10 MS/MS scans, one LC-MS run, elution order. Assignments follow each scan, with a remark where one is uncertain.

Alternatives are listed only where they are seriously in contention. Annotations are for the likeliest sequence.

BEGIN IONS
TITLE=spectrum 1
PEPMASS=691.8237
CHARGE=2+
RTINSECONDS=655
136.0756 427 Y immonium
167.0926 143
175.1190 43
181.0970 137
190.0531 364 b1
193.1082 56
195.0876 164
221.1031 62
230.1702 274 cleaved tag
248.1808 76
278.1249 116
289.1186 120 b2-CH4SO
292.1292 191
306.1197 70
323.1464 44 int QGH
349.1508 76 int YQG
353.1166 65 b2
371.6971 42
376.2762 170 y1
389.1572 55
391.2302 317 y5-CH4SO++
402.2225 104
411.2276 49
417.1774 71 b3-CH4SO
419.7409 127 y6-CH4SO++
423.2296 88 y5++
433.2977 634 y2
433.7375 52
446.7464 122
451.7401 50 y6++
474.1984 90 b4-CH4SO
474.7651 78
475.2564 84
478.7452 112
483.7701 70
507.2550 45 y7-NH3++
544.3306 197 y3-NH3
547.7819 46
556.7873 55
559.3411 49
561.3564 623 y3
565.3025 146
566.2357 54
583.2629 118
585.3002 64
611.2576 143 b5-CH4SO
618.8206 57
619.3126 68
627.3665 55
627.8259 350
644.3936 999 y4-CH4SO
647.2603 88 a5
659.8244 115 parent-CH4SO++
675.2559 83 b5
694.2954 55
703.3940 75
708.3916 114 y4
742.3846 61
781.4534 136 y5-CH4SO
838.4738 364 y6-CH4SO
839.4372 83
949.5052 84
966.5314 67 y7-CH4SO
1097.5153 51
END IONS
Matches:
- (ac)-M(ox)YQGHM(ox)QGK(tmt) (0.99)
Share of listed intensity explained: 64%
Species: Rattus norvegicus
Residues the ladder does not order: none

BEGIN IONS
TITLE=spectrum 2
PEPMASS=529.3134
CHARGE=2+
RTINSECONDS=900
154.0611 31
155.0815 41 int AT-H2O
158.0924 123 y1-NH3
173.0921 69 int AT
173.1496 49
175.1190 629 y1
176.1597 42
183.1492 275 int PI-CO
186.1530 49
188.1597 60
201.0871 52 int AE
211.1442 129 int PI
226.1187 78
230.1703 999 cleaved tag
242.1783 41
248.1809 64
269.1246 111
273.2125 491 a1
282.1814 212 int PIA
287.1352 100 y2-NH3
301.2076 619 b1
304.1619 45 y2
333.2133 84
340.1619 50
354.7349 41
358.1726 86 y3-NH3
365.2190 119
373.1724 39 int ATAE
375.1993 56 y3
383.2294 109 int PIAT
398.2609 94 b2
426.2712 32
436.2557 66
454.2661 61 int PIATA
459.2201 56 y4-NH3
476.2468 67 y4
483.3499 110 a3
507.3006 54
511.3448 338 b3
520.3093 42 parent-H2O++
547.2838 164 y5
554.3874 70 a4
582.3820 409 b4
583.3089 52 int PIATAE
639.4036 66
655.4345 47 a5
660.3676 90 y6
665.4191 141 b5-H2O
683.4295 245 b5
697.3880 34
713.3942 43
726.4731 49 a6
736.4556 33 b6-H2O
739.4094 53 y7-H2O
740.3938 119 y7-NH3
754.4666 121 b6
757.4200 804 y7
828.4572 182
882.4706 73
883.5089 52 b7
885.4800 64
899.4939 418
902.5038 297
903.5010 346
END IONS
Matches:
- (tmt)-APIATAER (0.99)
Share of listed intensity explained: 75%
Residues the ladder does not order: none

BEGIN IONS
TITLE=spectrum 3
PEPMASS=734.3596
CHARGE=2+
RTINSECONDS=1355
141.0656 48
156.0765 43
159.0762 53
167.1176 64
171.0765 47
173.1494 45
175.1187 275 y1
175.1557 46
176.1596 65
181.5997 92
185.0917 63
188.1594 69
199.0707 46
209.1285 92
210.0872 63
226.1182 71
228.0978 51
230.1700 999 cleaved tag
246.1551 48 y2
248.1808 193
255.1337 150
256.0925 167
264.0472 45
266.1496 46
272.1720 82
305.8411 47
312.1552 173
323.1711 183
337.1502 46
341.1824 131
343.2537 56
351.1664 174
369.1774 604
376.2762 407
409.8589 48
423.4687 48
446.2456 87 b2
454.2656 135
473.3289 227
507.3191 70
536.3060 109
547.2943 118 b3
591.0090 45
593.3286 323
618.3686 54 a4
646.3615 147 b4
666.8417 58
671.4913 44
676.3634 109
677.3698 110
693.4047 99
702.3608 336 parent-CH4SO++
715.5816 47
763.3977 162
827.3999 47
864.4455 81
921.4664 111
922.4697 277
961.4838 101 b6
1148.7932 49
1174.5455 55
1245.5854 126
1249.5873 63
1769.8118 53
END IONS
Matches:
- (tmt)-SETVWENM(ox)AR (0.90)
Share of listed intensity explained: 27%
Species: Rattus norvegicus
Residues the ladder does not order: S1-E2, W5-E6, N7-M8

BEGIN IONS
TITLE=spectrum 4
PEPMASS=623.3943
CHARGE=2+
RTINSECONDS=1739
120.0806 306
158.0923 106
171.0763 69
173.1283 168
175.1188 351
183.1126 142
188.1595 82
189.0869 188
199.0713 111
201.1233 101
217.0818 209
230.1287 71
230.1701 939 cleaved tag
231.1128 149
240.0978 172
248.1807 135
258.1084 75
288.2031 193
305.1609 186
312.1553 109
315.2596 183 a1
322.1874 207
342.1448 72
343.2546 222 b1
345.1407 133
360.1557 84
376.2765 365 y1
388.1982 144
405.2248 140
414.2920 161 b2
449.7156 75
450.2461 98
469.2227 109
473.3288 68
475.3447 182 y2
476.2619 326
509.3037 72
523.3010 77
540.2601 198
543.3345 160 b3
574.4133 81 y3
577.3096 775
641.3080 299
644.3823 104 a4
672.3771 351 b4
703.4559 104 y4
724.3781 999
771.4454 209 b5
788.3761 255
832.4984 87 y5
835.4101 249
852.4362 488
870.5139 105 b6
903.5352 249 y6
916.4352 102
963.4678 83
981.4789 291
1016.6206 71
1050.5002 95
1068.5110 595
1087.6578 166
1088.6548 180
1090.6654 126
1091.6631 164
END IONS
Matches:
- (tmt)-IAEEVVK(tmt) (0.99)
Share of listed intensity explained: 27%
Species: Rattus norvegicus
Residues the ladder does not order: none

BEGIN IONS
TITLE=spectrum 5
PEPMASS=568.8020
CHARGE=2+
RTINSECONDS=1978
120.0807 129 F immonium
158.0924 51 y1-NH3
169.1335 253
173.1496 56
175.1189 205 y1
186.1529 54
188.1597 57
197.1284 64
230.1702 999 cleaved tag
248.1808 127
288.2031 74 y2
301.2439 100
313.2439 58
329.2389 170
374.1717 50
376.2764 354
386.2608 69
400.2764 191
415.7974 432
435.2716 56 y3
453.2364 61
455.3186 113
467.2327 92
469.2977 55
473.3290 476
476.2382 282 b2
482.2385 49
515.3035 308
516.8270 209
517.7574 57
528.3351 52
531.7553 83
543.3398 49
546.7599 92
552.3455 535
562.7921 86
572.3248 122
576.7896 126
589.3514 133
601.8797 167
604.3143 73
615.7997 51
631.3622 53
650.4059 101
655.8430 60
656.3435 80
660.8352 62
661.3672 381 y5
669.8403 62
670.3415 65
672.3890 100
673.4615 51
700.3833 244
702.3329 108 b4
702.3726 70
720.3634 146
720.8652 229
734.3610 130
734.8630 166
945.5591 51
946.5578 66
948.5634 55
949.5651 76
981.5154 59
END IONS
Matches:
- (tmt)-MDPEFIR (0.90)
Share of listed intensity explained: 25%
Species: Rattus norvegicus
Residues the ladder does not order: M1-D2, P3-E4

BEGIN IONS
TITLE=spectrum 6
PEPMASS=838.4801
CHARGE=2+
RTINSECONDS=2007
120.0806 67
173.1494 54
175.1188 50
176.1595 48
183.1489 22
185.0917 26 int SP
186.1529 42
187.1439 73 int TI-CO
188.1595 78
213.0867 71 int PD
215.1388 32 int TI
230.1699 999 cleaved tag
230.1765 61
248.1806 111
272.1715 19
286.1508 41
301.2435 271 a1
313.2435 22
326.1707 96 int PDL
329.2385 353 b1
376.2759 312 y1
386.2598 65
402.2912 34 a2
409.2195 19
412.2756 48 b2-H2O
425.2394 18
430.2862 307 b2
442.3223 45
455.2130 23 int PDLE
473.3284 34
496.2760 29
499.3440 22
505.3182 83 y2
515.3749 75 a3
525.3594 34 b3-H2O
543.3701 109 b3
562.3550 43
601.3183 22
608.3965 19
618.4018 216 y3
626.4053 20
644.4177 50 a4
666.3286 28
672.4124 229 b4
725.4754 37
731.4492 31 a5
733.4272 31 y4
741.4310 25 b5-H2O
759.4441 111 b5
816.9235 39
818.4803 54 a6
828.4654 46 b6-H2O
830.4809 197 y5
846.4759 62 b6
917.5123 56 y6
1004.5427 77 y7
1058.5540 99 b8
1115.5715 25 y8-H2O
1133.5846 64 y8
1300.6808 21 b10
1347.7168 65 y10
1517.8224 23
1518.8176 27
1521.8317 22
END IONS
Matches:
- (tmt)-VTIESSPDLEK(tmt) (0.99)
Share of listed intensity explained: 80%
Residues the ladder does not order: none

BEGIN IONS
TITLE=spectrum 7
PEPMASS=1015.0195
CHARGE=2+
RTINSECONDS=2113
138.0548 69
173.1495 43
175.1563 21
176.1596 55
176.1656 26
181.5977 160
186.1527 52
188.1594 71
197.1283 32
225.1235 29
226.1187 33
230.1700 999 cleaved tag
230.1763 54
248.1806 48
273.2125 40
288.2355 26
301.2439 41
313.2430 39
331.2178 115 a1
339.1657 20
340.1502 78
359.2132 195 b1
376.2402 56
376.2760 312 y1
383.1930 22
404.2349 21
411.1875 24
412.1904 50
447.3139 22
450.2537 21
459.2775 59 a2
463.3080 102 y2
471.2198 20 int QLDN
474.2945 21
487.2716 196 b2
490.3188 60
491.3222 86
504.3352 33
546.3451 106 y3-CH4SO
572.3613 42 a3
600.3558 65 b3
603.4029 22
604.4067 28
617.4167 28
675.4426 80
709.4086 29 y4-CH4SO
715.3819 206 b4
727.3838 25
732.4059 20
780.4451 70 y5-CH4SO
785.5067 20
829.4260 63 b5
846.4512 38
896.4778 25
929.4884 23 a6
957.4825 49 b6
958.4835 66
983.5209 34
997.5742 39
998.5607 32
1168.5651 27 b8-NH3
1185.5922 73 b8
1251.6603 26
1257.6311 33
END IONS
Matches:
- (tmt)-EQLDNQLDAYM(ox)SK(tmt) (0.99)
Share of listed intensity explained: 60%
Residues the ladder does not order: L7-D8, A9-M11

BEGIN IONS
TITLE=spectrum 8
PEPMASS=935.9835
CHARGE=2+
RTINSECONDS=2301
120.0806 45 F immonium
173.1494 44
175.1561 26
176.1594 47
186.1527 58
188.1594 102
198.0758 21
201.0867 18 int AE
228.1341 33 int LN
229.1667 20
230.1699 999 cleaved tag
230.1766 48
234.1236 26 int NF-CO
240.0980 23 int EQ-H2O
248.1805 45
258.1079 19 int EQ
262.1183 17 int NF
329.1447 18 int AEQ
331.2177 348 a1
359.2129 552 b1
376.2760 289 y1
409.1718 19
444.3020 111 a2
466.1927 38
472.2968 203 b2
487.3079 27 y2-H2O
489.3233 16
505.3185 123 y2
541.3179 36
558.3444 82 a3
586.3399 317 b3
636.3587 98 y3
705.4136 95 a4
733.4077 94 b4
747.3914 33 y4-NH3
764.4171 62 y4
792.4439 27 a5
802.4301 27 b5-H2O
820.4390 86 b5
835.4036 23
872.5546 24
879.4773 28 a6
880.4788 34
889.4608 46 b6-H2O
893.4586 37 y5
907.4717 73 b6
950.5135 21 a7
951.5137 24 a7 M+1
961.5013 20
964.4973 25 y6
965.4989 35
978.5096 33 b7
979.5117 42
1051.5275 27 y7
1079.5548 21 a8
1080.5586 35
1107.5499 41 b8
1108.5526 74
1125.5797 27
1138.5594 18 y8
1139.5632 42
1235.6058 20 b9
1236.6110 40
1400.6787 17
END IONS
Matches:
- (tmt)-ELNFSSAEQMEK(tmt) (0.99)
Share of listed intensity explained: 82%
Residues the ladder does not order: none

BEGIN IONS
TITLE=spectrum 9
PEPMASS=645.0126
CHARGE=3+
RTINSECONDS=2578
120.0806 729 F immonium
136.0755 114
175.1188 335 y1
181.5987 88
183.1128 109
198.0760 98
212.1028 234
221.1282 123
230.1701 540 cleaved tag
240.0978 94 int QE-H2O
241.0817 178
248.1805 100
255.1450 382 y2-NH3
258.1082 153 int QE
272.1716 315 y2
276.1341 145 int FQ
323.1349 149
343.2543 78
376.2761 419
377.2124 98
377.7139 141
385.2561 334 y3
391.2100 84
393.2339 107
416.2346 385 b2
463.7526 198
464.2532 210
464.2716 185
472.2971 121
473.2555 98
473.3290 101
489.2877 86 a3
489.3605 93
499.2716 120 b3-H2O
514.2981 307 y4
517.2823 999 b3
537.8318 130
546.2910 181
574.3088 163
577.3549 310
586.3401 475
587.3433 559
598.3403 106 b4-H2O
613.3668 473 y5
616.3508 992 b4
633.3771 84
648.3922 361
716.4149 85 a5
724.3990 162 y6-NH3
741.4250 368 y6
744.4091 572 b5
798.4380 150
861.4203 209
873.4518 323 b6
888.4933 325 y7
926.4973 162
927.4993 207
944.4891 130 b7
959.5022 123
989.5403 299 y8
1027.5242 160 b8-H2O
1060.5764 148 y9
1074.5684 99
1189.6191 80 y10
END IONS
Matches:
- (tmt)-ADTVQEATFQVELPR (0.99)
Share of listed intensity explained: 59%
Species: Rattus norvegicus
Residues the ladder does not order: A1-D2

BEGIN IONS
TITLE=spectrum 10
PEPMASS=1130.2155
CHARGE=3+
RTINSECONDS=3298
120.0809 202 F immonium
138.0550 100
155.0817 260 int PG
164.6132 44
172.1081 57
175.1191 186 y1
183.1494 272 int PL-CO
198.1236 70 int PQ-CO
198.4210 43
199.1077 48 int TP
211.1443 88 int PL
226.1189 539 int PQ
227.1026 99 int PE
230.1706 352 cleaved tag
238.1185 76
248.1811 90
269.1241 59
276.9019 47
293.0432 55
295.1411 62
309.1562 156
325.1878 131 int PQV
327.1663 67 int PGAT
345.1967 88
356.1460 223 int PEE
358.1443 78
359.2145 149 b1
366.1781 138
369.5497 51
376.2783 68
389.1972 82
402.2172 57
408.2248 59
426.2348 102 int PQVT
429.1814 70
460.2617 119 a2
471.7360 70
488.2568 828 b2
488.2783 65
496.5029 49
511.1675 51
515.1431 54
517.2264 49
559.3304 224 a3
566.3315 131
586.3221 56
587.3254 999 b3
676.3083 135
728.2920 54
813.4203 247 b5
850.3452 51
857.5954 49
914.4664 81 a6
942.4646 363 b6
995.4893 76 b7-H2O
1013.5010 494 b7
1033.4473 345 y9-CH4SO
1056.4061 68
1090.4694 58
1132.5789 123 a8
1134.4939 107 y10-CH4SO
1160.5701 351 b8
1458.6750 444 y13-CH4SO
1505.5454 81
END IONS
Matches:
- (tmt)-EEVPEEAFPGATGPLLPQVTPM(ox)EASEMMR (0.40)
- (tmt)-EEVPEEAFPGATGPLLPQVTPMEASEM(ox)MR (0.25)
- (tmt)-EEVPEEAFPGATGPLLPQVTPMEASEMM(ox)R (0.20)
The site of the modification is ambiguous.
Species: Rattus norvegicus

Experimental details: The sample material stems from Rattus norvegicus. Experimental condition: material: whole brain. The enzyme used for digestion was trypsin. Acquisition: HCD on Orbitrap Fusion.